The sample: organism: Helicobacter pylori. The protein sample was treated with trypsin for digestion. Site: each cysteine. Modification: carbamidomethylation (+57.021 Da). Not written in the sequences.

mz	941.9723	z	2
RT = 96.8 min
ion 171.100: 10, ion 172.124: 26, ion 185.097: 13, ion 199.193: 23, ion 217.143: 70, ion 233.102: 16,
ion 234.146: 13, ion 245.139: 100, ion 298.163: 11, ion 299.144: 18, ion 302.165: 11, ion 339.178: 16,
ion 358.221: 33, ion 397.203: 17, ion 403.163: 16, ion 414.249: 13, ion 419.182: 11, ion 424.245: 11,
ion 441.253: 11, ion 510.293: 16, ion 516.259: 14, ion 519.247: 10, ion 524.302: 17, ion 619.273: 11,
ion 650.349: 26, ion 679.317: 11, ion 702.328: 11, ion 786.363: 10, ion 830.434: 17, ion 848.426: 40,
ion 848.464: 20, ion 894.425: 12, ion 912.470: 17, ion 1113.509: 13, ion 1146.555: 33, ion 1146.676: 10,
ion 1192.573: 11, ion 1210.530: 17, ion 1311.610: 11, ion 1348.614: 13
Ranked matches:
* MLILTTPSNPTGM[Oxidation]LYSK 0.50
* MLILTTPSNPTGM[Oxidation]IYSK 0.50
Observed mass: 1881.930 Da
Ion assignments for the first candidate:
ion 171.100: 10 "?", ion 172.124: 26 "?", ion 185.097: 13 "?", ion 199.193: 23 "?", ion 217.143: 70 "a2", ion 233.102: 16 "?",
ion 234.146: 13 "y2", ion 245.139: 100 "b2", ion 298.163: 11 "?", ion 299.144: 18 "?", ion 302.165: 11 "?", ion 339.178: 16 "?",
ion 358.221: 33 "b3", ion 397.203: 17 "y3", ion 403.163: 16 "PTGM[Oxidation] internal", ion 414.249: 13 "?", ion 419.182: 11 "?", ion 424.245: 11 "?",
ion 441.253: 11 "?", ion 510.293: 16 "y4", ion 516.259: 14 "?", ion 519.247: 10 "?", ion 524.302: 17 "?", ion 619.273: 11 "?",
ion 650.349: 26 "y6-CH4SO", ion 679.317: 11 "PTGM[Oxidation]LY internal", ion 702.328: 11 "?", ion 786.363: 10 "?", ion 830.434: 17 "?", ion 848.426: 40 "?",
ion 848.464: 20 "?", ion 894.425: 12 "y8-H2O", ion 912.470: 17 "y8", ion 1113.509: 13 "y10", ion 1146.555: 33 "?", ion 1146.676: 10 "?",
ion 1192.573: 11 "y11-H2O", ion 1210.530: 17 "y11", ion 1311.610: 11 "y12", ion 1348.614: 13 "?"